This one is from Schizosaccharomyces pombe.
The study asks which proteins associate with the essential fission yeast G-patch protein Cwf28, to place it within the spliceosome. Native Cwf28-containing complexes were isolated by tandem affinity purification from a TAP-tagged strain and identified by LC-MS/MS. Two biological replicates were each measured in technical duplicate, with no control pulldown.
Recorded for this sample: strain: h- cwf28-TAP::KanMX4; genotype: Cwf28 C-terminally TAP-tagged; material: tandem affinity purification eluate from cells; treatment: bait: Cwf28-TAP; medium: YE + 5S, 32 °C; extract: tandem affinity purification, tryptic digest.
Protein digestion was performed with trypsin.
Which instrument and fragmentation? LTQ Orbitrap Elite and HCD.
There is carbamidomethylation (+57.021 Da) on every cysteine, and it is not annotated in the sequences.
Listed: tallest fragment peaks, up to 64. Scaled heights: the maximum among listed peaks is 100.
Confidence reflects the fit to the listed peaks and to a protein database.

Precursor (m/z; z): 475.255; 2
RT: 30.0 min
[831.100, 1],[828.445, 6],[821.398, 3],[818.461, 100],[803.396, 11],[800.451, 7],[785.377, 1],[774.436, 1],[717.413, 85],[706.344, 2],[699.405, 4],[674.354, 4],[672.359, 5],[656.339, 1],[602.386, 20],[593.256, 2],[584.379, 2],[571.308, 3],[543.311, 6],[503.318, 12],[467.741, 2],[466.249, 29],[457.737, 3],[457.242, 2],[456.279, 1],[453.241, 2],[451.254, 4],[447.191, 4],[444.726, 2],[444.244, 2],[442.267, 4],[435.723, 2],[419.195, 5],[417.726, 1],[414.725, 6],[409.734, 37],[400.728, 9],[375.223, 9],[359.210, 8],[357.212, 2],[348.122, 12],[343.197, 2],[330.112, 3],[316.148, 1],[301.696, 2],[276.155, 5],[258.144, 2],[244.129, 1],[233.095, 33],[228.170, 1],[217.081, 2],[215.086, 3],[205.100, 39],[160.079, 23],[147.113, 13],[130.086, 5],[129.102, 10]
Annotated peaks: 129.102 y1-H2O; 130.086 y1-NH3; 147.113 y1; 205.100 a2; 215.086 b2-H2O; 217.081 internal TD; 228.170 internal VK; 233.095 b2; 258.144 y2-H2O; 276.155 y2; 301.696 y5++; 316.148 internal TDV; 330.112 b3-H2O; 343.197 internal DVK; 348.122 b3; 357.212 y3-H2O; 359.210 y6++; 375.223 y3; 400.728 y7-H2O++; 409.734 y7++; 419.195 a4; 442.267 internal DVKV; 444.244 internal TDVK; 447.191 b4; 456.279 internal VKVE; 466.249 parent-H2O++; 503.318 y4; 584.379 y5-H2O; 602.386 y5; 656.339 b6-H2O; 674.354 b6; 699.405 y6-H2O; 717.413 y6; 800.451 y7-H2O; 803.396 b7; 818.461 y7
Possible peptides: {"MTDVKVEK": "99%"}
Monoisotopic mass: 948.4950 Da
Intensity explained: 86%
Cleavages seen: 7 of 7
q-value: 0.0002
Protein: Pre-mRNA-splicing factor ATP-dependent RNA helicase-like protein cdc28 (cdc28, Q10752)
Position in protein: 402-409
Species: Schizosaccharomyces pombe
Order not fixed by the main ion series: none